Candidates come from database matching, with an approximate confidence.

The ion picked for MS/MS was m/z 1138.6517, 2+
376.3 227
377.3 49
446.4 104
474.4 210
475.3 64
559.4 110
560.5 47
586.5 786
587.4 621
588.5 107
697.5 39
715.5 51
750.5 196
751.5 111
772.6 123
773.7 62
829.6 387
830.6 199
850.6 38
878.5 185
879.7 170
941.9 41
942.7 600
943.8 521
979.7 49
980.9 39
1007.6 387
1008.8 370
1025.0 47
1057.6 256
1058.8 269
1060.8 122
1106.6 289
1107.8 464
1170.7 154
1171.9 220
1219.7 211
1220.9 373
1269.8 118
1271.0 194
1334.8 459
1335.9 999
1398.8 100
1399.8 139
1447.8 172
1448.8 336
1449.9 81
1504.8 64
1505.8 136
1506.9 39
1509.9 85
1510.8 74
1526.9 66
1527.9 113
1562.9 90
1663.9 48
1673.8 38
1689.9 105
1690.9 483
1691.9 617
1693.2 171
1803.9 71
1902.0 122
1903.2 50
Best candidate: (tmt)-PFIYQEVIDLGGEPIK(tmt) (confidence 99%)
PTMs: a TMT 6/10/11-plex tag on the N-terminus and a TMT 6/10/11-plex tag on K16
Monoisotopic mass: 2275.2870 Da
Backbone bonds with an ion: 13 of 15
Measured neutral mass: 2275.289 Da
Residues whose order the peaks leave open: P1-F2, P14-I15
Assignments: 376.3 y1 | 377.3 y1 13C | 446.4 a2 | 474.4 b2 | 475.3 b2 13C | 559.4 a3 | 586.5 y3 | 697.5 y4-H2O | 715.5 y4 | 750.5 b4 | 751.5 b4 13C | 772.6 y5 | 773.7 y5 13C | 829.6 y6 | 830.6 y6 13C | 850.6 a5 | 878.5 b5 | 942.7 y7 | 979.7 a6 | 1007.6 b6 | 1057.6 y8 | 1106.6 b7 | 1170.7 y9 | 1219.7 b8 | 1269.8 y10 | 1334.8 b9 | 1398.8 y11 | 1447.8 b10 | 1504.8 b11 | 1509.9 y12-NH3 | 1510.8 y12-NH3 13C | 1526.9 y12 | 1673.8 b13-NH3 | 1689.9 y13 | 1690.9 b13 | 1691.9 b13 13C

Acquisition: The sample was prepared from Homo sapiens. Sample details: material: bronchoalveolar lavage fluid supernatant; mixed groups: active TB pretreatment and end of treatment in one TMT set; extract: albumin and IgG depleted, C18 StageTip fractionated peptides; fraction: fraction 6. Proteins were proteolysed with trypsin. Measured on Orbitrap Fusion Lumos (CID). MS2 resolution: low (0.5 m/z tolerance).